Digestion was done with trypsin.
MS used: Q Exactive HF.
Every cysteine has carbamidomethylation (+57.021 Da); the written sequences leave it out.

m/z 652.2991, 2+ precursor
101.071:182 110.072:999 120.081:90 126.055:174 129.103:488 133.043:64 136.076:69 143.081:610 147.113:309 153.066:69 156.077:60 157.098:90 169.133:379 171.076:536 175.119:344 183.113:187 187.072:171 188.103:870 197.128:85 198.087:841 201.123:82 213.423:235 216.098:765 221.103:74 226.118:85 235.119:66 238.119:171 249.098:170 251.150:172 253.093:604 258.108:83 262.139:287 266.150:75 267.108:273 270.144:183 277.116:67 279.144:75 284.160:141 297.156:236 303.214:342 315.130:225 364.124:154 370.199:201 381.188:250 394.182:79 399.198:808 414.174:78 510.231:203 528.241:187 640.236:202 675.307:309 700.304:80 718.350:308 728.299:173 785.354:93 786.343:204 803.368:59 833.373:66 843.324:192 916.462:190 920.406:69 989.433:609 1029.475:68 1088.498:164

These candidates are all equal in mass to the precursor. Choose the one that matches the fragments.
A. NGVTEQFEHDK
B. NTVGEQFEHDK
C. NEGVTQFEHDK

B
How many b and y ions match? 6 for A, 9 for B and 6 for C.

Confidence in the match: high
Fragment ions:
* 101.071 = immonium Q
* 110.072 = immonium H
* 120.081 = immonium F
* 129.103 = y1-H2O
* 147.113 = y1
* 157.098 = internal VG
* 183.113 = internal TV-H2O
* 187.072 = internal GE
* 188.103 = a2
* 198.087 = b2-H2O
* 201.123 = internal TV
* 216.098 = b2
* 249.098 = internal EH-H2O
* 253.093 = internal HD
* 258.108 = internal EQ
* 262.139 = y2
* 267.108 = internal EH
* 277.116 = internal FE
* 297.156 = b3-H2O
* 315.130 = internal GEQ
* 381.188 = y3-H2O
* 399.198 = y3
* 414.174 = internal FEH
* 510.231 = y4-H2O
* 528.241 = y4
* 675.307 = y5
* 785.354 = y6-H2O
* 786.343 = y6-NH3
* 803.368 = y6
* 989.433 = y8
* 1088.498 = y9